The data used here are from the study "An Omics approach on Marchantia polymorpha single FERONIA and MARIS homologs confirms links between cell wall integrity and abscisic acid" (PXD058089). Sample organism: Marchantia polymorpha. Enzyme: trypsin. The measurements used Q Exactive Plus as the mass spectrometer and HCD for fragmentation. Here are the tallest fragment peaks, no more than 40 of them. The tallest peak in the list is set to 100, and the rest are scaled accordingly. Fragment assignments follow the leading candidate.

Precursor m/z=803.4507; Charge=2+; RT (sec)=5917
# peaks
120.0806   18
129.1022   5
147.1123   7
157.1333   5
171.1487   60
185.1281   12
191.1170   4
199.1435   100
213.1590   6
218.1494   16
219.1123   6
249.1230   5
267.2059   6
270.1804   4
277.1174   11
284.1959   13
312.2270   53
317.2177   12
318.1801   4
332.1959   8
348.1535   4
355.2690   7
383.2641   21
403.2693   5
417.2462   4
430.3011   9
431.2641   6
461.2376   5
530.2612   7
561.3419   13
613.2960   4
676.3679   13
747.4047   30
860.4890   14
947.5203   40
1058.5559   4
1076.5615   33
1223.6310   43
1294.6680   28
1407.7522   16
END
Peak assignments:
mz,ion
120.0806,immonium F
129.1022,y1-H2O
147.1123,y1
157.1333,int. LA-CO
171.1487,a2
185.1281,int. LA
191.1170,int. AF-CO
199.1435,b2
213.1590,int. VL
218.1494,y2
219.1123,int. AF
249.1230,int. FE-CO
277.1174,int. FE
284.1959,int. VLA
312.2270,b3
317.2177,y3
332.1959,int. LAF
348.1535,int. AFE
355.2690,a4
383.2641,b4
430.3011,y4
431.2641,int. VLAF
461.2376,int. LAFE
561.3419,y5
676.3679,y6
747.4047,y7
860.4890,y8
947.5203,y9
1058.5559,y10-H2O
1076.5615,y10
1223.6310,y11
1294.6680,y12
1407.7522,y13
ID: VVLAFESIADMLVAK [firm, 99%]
Mods: none | Chemical formula: C74H124N16O21S | Monoisotopic mass: 1604.8848 Da | Share of listed intensity explained: 95%